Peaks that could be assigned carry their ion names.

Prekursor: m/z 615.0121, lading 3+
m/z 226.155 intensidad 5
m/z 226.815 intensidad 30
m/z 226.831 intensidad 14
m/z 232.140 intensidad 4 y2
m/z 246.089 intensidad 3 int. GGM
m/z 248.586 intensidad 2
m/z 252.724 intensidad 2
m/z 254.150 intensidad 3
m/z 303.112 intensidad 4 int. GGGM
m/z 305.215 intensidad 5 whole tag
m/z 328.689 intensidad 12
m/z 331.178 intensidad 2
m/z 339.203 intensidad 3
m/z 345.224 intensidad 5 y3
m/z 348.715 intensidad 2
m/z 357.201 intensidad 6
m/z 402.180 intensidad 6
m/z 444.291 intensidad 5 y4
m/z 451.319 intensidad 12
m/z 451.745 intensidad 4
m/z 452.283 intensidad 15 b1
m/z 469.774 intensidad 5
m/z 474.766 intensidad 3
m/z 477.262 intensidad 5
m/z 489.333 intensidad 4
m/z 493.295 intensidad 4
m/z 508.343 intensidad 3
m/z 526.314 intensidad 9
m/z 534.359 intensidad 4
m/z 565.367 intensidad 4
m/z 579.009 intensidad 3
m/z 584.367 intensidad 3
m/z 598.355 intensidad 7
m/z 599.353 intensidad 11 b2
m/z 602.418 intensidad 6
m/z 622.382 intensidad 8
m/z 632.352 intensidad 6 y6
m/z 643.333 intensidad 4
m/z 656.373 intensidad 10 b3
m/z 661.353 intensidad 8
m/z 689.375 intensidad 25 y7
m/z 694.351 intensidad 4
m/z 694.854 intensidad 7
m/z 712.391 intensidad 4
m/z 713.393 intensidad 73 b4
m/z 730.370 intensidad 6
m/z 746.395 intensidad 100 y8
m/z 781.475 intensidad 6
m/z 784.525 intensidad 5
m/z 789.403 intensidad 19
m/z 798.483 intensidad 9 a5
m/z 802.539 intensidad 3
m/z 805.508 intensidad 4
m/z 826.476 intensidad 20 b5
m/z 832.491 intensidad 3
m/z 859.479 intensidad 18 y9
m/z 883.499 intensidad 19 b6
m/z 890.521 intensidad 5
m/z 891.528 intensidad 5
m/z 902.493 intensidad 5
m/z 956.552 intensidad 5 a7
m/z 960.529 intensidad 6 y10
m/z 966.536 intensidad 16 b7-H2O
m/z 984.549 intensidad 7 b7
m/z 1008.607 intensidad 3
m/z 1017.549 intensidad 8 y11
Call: (tmtpro)-FFGGLGTLGGGMVLGR, very strong
PTMs: a TMTpro tag on the N-terminus
Monoisotopic mass: 1842.0147 Da
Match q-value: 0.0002
Measured neutral mass: 1842.014 Da

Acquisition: Proteolysis was carried out with trypsin. Instrument used: Orbitrap Fusion Lumos.